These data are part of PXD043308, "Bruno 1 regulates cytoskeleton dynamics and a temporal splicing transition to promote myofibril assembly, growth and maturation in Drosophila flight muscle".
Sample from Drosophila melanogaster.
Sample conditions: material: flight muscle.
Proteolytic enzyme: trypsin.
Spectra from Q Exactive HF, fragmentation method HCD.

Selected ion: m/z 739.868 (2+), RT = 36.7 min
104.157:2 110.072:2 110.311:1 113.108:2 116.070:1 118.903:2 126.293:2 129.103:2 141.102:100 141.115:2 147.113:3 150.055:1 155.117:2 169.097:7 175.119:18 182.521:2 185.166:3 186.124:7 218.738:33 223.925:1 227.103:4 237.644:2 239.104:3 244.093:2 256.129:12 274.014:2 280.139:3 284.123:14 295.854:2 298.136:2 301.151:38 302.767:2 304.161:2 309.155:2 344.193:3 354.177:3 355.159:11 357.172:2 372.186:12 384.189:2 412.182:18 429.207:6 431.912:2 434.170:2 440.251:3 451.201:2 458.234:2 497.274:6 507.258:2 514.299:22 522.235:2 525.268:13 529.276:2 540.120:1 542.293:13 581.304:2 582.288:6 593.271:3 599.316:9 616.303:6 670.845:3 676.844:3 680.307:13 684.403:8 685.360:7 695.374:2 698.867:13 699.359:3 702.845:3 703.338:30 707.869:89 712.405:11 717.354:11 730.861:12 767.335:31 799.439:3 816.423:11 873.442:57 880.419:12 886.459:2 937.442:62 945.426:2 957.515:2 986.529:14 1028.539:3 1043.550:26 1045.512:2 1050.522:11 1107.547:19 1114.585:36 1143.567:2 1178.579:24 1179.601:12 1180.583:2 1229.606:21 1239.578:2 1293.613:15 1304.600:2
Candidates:
1. (+57.02)-KDAGLGLSSAAM(+15.99)ER	0.45
2. K(+57.02)DAGLGLSSAAM(+15.99)ER	0.40
The peaks do not settle the modification site.
Assignments (first sequence): 707.87 = precursor-CH4SO(2+) | 937.44 = y9 | 873.44 = y9-CH4SO | 301.15 = b2 | 1114.59 = y12-CH4SO | 767.34 = y7 | 703.34 = y7-CH4SO | 1043.55 = y11-CH4SO | 1178.58 = y12 | 514.30 = a5 | 1229.61 = y13-CH4SO | 1107.55 = y11 | 412.18 = b4-NH3 | 175.12 = y1 | 1293.61 = y13 | 986.53 = y10-CH4SO | 284.12 = b2-NH3 | 525.27 = b5-NH3 | 542.29 = b5 | 680.31 = y6 | 372.19 = b3 | 730.86 = precursor-H2O(2+) | 880.42 = y8 | 355.16 = b3-NH3 | 712.41 = b7 | 1050.52 = y10 | 816.42 = y8-CH4SO | 599.32 = b6 | 684.40 = a7 | 186.12 = b1 | 616.30 = y6-CH4SO | 429.21 = b4 | 582.29 = b6-NH3 | 1028.54 = b11 | 354.18 = b3-H2O | 593.27 = y5 | 799.44 = b8 | 344.19 = a3 | 522.24 = y4 | 304.16 = y2 | 458.23 = y4-CH4SO | 886.46 = b9 | 695.37 = b7-NH3 | 529.28 = y5-CH4SO | 581.30 = b6-H2O | 451.20 = y3 | 244.09 = int(DAG) | 434.17 = y3-NH3